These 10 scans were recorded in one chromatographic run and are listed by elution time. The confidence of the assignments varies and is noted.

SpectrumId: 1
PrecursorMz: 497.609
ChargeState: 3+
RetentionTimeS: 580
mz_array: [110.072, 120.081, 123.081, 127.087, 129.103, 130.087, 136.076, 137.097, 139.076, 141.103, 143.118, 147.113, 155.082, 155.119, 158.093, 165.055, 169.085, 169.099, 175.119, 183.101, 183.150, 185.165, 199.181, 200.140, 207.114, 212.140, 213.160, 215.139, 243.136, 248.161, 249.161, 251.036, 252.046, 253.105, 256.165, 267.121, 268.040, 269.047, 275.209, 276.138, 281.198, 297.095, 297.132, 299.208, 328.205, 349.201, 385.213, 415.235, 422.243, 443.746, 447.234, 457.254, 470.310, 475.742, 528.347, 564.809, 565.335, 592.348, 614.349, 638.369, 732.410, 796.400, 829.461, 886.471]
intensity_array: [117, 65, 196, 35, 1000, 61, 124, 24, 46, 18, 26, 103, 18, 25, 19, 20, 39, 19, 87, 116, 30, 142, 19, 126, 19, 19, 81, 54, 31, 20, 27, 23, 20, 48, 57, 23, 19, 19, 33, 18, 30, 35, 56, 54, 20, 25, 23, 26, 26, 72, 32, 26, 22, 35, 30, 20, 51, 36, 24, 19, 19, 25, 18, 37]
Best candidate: AKVLEGPGM(+15.99)GLM(+15.99)KK, probability 99%
Matched intensity: 47%; Cleavages seen: 9 of 13; Precursor neutral mass: 1489.805 Da; Residues whose order the peaks leave open: A1-K2, L4-E5, G8-M9, G10-L11
Fragment ions: 129.103 = y1-H2O, 130.087 = y1-NH3, 141.103 = b3-H2O++, 147.113 = y1, 200.140 = b2, 275.209 = y2, 281.198 = b3-H2O, 299.208 = b3, 415.235 = y8-CH4SO++, 422.243 = y3, 443.746 = y9-CH4SO++, 447.234 = y8++, 475.742 = y9++, 528.347 = y5-CH4SO, 592.348 = y5, 732.410 = y7-CH4SO, 796.400 = y7, 829.461 = y8-CH4SO

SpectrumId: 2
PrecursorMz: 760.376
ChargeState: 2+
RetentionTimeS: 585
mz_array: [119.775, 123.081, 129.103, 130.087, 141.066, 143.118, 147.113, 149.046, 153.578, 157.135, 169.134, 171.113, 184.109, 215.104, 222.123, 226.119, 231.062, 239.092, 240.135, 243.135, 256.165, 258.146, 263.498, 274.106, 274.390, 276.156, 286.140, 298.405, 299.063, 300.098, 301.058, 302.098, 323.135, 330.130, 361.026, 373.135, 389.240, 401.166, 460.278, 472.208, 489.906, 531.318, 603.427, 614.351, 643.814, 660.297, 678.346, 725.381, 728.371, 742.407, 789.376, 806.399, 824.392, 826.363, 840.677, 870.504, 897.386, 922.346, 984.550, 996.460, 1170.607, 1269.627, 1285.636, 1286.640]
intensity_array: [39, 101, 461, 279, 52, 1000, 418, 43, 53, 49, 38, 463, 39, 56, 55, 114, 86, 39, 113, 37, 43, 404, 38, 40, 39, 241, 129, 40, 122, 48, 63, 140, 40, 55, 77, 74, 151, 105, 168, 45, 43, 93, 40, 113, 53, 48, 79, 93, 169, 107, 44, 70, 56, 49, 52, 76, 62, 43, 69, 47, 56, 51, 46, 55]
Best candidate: AVDDANKQM(+15.99)AALEK, probability 99%
Matched intensity: 71%; Cleavages seen: 11 of 13; Precursor neutral mass: 1518.737 Da; Residues whose order the peaks leave open: A1-V2, N6-K7
Fragment ions: 129.103 = y1-H2O, 130.087 = y1-NH3, 143.118 = a2, 147.113 = y1, 171.113 = b2, 215.104 = internal-VD, 231.062 = internal-DD, 243.135 = internal-LE, 256.165 = internal-AAL, 258.146 = a3, 276.156 = y2, 286.140 = b3, 302.098 = internal-DDA, 330.130 = internal-VDD, 389.240 = y3, 401.166 = b4, 460.278 = y4, 472.208 = b5, 531.318 = y5, 614.351 = y6-CH4SO, 678.346 = y6, 742.407 = y7-CH4SO, 789.376 = y7-NH3, 806.399 = y7, 824.392 = b8-H2O, 870.504 = y8-CH4SO, 984.550 = y9-CH4SO, 1170.607 = y11-CH4SO, 1285.636 = y12-CH4SO, 1286.640 = y12-CH4SO iso1

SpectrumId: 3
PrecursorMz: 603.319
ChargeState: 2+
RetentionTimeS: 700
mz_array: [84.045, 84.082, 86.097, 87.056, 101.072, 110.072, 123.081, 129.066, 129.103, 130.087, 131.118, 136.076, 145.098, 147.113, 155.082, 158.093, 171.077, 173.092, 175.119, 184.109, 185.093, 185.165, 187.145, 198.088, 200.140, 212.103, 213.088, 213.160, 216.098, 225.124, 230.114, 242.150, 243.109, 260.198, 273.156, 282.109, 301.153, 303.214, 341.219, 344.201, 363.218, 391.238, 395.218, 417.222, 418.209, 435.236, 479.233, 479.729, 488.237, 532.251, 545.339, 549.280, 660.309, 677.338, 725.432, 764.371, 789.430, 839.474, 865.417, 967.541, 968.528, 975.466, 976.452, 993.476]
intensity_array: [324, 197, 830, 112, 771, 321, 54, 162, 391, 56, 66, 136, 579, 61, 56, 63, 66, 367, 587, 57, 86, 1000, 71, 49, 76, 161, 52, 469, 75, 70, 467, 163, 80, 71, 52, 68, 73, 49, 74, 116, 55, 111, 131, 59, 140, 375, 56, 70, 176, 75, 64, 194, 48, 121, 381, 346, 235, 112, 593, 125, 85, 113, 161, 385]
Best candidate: VLQEREFER, probability 90%
Matched intensity: 43%; Cleavages seen: 3 of 8; Precursor neutral mass: 1204.623 Da; Residues whose order the peaks leave open: V1-L2, E4-E8
Fragment ions: 84.045 = imm(E-H2O), 86.097 = imm(L/I), 101.072 = imm(Q), 158.093 = y1-NH3, 175.119 = y1, 185.165 = a2, 213.160 = b2, 341.219 = b3, 488.237 = y7-H2O++, 865.417 = y6, 975.466 = y7-H2O, 976.452 = y7-NH3, 993.476 = y7

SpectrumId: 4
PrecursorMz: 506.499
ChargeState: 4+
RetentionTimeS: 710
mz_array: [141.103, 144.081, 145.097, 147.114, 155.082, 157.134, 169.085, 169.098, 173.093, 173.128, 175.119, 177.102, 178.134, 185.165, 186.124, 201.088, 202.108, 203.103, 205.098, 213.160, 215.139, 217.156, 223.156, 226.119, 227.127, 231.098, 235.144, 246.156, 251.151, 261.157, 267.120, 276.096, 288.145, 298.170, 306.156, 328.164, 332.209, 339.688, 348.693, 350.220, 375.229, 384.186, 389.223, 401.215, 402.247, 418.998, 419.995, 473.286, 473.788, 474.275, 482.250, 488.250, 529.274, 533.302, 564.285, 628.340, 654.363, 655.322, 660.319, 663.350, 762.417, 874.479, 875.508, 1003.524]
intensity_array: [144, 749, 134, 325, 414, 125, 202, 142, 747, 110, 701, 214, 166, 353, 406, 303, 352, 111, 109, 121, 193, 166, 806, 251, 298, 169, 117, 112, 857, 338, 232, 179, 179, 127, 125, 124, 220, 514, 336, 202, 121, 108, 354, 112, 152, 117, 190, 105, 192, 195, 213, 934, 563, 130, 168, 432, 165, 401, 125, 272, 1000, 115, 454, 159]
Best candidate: AEGKTEAGFEESQREINK, probability 90%
Matched intensity: 12%; Cleavages seen: 5 of 17; Precursor neutral mass: 2021.967 Da; Residues whose order the peaks leave open: A1-E2, G3-E10, S12-I16
Fragment ions: 147.114 = y1, 173.093 = a2, 201.088 = b2, 261.157 = y2, 660.319 = y11-NH3++, 874.479 = y7, 1003.524 = y8

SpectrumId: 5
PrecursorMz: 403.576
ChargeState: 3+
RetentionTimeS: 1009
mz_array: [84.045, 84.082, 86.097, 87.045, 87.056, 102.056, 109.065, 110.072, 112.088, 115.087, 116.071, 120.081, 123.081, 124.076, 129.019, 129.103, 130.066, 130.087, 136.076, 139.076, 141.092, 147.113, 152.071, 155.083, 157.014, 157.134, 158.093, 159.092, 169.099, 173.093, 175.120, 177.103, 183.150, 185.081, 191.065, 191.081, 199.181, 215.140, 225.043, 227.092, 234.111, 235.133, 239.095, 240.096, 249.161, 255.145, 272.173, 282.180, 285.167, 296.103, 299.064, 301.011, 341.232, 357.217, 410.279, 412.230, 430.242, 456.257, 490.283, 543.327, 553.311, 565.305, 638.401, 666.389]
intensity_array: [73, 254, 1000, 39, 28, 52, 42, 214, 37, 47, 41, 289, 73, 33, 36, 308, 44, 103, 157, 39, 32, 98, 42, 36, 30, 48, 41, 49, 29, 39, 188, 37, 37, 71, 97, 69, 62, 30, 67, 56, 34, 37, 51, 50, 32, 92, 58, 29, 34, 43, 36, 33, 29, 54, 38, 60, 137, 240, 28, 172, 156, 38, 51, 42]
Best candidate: ARLDPILGTPR, probability 99%
Matched intensity: 40%; Cleavages seen: 7 of 10; Precursor neutral mass: 1207.706 Da; Residues whose order the peaks leave open: A1-L3, G8-T9
Fragment ions: 86.097 = imm(L/I), 112.088 = imm(R-NH3), 158.093 = y1-NH3, 175.120 = y1, 255.145 = y2-NH3, 272.173 = y2, 341.232 = b3, 412.230 = y4-H2O, 430.242 = y4, 456.257 = b4, 543.327 = y5, 553.311 = b5, 638.401 = y6-H2O

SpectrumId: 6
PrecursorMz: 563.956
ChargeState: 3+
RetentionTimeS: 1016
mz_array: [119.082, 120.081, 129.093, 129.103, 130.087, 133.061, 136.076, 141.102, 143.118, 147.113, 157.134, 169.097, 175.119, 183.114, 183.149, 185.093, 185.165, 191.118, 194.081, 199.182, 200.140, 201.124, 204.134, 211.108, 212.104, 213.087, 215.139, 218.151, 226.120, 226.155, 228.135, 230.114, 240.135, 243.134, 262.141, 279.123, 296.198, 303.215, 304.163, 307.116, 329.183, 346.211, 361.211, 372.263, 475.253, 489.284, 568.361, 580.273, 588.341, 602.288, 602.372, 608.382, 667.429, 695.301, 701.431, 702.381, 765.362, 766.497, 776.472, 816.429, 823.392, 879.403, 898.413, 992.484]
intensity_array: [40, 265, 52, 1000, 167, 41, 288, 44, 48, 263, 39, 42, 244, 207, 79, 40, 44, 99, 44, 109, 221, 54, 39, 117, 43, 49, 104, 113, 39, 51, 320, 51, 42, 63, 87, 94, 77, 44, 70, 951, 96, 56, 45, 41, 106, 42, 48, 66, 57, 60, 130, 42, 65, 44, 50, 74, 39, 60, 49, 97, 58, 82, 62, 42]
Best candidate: LNLEEM(+15.99)KNNLEQAK, probability 99%
Matched intensity: 38%; Cleavages seen: 8 of 13; Precursor neutral mass: 1688.846 Da; Residues whose order the peaks leave open: L1-N2, L3-K7
Fragment ions: 129.103 = y1-H2O, 130.087 = y1-NH3, 147.113 = y1, 200.140 = a2, 201.124 = y2-NH3, 211.108 = b2-NH3, 218.151 = y2, 228.135 = b2, 329.183 = y3-NH3, 346.211 = y3, 475.253 = y4, 588.341 = y5, 602.288 = y10-NH3++, 702.381 = y6, 816.429 = y7
Probably co-isolated: RLGLQVVVDK, 2+, precursor 563.85. Ions: 262.141 = y2, 361.211 = y3, 568.361 = b5, 667.429 = b6, 766.497 = b7

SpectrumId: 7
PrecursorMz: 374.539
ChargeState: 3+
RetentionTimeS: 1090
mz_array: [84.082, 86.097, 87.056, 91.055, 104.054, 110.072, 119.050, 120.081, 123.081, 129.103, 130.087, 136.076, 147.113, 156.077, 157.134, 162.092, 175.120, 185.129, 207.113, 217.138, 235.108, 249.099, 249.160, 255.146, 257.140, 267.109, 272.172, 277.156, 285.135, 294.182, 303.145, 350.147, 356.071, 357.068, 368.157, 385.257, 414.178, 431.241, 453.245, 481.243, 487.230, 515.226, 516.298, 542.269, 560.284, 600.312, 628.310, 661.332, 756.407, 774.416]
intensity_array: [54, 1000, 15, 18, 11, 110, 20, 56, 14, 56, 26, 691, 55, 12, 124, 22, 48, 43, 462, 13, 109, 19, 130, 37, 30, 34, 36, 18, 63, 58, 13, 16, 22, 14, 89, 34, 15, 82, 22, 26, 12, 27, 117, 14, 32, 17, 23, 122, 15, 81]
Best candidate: IAYLTEHFK, probability 99%
Matched intensity: 84%; Cleavages seen: 7 of 8; Precursor neutral mass: 1120.595 Da; Residues whose order the peaks leave open: I1-A2
Fragment ions: 84.082 = imm(K-NH3), 86.097 = imm(L/I), 110.072 = imm(H), 120.081 = imm(F), 129.103 = y1-H2O, 130.087 = y1-NH3, 136.076 = imm(Y), 147.113 = y1, 157.134 = a2, 185.129 = b2, 207.113 = internal-AY-CO, 235.108 = internal-AY, 249.099 = internal-EH-H2O, 257.140 = internal-HF-CO, 267.109 = internal-EH, 277.156 = y2-NH3, 285.135 = internal-HF, 294.182 = y2, 350.147 = internal-TEH-H2O, 368.157 = internal-TEH, 414.178 = internal-EHF, 431.241 = y3, 481.243 = internal-LTEH, 515.226 = internal-TEHF, 542.269 = y4-H2O, 560.284 = y4, 661.332 = y5, 756.407 = y6-H2O, 774.416 = y6

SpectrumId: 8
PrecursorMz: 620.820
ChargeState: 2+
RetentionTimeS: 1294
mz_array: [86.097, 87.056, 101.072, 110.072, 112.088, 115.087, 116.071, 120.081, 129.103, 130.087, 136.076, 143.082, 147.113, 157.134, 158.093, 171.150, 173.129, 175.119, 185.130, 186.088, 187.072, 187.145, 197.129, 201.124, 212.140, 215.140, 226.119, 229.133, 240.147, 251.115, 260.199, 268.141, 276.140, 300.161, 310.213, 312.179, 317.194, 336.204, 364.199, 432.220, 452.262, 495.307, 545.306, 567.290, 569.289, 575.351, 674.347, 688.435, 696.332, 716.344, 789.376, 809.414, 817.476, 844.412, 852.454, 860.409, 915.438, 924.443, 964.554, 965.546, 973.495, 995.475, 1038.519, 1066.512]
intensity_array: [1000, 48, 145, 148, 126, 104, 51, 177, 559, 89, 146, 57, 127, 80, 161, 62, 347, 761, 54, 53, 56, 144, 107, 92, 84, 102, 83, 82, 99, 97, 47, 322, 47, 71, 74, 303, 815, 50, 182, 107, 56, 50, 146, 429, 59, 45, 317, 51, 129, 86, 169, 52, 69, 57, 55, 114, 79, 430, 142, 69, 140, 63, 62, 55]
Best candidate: (-17.03)-QRLADELDAAR, probability 99%
Matched intensity: 62%; Cleavages seen: 9 of 10; Precursor neutral mass: 1239.625 Da; Residues whose order the peaks leave open: Q1-R2
Fragment ions: 86.097 = imm(L/I), 101.072 = imm(Q), 112.088 = imm(R-NH3), 115.087 = internal-AA-CO, 143.082 = internal-AA, 157.134 = internal-LA-CO, 158.093 = y1-NH3, 175.119 = y1, 185.130 = internal-LA, 187.072 = internal-AD, 240.147 = a2, 251.115 = b2-NH3, 268.141 = b2, 317.194 = y3, 364.199 = b3-NH3, 432.220 = y4, 452.262 = b4, 545.306 = y5, 567.290 = b5, 674.347 = y6, 696.332 = b6, 789.376 = y7, 809.414 = b7, 860.409 = y8, 924.443 = b8, 973.495 = y9, 995.475 = b9, 1038.519 = a10, 1066.512 = b10

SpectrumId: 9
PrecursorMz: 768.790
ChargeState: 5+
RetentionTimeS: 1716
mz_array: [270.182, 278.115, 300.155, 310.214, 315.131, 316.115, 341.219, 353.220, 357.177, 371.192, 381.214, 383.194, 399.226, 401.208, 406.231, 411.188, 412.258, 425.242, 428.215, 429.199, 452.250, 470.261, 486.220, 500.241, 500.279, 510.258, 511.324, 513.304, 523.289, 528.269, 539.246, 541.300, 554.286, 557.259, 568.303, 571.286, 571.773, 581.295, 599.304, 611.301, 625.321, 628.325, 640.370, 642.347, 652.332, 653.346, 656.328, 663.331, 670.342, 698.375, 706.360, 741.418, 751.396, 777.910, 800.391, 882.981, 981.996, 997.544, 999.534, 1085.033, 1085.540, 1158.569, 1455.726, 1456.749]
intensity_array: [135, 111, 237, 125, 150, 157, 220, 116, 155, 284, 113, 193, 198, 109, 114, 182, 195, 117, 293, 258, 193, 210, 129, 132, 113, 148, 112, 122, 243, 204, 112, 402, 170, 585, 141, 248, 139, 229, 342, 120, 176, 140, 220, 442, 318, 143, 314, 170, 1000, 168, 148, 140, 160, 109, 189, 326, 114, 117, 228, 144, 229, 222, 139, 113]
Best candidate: VAVTGGIRQDHYNIFGDATTYRVTAGYLHQETGTK, probability 60%; alternatively something else, probability 40%
Precursor neutral mass: 3838.914 Da
Fragment ions: 270.182 = b3, 353.220 = b4-H2O, 406.231 = y4, 663.331 = y6, 706.360 = b13++, 800.391 = y7, 997.544 = b10, 1085.033 = y20++, 1085.540 = y20++ iso1, 1158.569 = y21++, 1455.726 = b27-NH3++

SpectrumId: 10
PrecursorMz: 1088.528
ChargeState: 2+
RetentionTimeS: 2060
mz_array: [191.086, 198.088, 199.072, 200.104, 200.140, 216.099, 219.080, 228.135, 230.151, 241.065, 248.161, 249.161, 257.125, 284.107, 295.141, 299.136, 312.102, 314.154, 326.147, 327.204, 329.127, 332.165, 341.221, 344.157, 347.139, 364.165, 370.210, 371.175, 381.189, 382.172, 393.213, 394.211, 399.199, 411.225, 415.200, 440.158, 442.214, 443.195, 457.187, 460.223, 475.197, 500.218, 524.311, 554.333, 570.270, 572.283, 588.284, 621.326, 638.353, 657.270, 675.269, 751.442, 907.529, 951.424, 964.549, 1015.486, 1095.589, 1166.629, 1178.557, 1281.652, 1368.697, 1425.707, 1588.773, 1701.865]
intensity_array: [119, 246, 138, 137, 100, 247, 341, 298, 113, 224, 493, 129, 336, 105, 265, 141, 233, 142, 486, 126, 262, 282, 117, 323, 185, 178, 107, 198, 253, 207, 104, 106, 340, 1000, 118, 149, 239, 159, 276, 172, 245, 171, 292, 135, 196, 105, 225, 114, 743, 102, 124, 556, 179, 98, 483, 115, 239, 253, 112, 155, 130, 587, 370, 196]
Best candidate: GAQSMLYGSDAMGGVINIYTK, probability 99%
Matched intensity: 73%; Cleavages seen: 16 of 20; Precursor neutral mass: 2175.041 Da; Residues whose order the peaks leave open: G1-Q3, G14-V15, T20-K21
Fragment ions: 191.086 = internal-SM-CO, 198.088 = internal-QS-H2O, 200.104 = internal-AQ, 200.140 = internal-IN-CO, 216.099 = internal-QS, 219.080 = internal-SM, 228.135 = internal-IN, 230.151 = y2-H2O, 248.161 = y2, 257.125 = b3, 314.154 = internal-SML-H2O, 326.147 = b4-H2O, 327.204 = internal-VIN, 329.127 = internal-QSM-H2O, 332.165 = internal-SML, 341.221 = internal-INI, 344.157 = b4, 347.139 = internal-QSM, 393.213 = y3-H2O, 411.225 = y3, 457.187 = b5-H2O, 460.223 = internal-QSML, 475.197 = b5, 524.311 = y4, 570.270 = b6-H2O, 588.284 = b6, 621.326 = y5-NH3, 638.353 = y5, 751.442 = y6, 907.529 = y8, 964.549 = y9, 1015.486 = y19-H2O++, 1095.589 = y10, 1166.629 = y11, 1281.652 = y12, 1368.697 = y13, 1425.707 = y14, 1588.773 = y15, 1701.865 = y16

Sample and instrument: Taxonomy: Nitrospira moscoviensis. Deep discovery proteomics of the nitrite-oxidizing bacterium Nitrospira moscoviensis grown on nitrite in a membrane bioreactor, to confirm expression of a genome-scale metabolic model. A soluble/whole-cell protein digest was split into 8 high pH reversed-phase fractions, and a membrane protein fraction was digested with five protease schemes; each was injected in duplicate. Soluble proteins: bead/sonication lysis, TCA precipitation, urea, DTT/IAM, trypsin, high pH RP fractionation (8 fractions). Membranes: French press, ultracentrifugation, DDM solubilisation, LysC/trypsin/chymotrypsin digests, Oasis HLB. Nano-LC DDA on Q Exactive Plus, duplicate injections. Conditions of this sample: strain: M-1; genome: NZ_CP011801.1; material: cells; medium: NOB mineral salts medium with nitrite; setting: membrane bioreactor, steady state; extract: membrane protein fraction (DDM solubilised). Proteolytic enzyme: trypsin.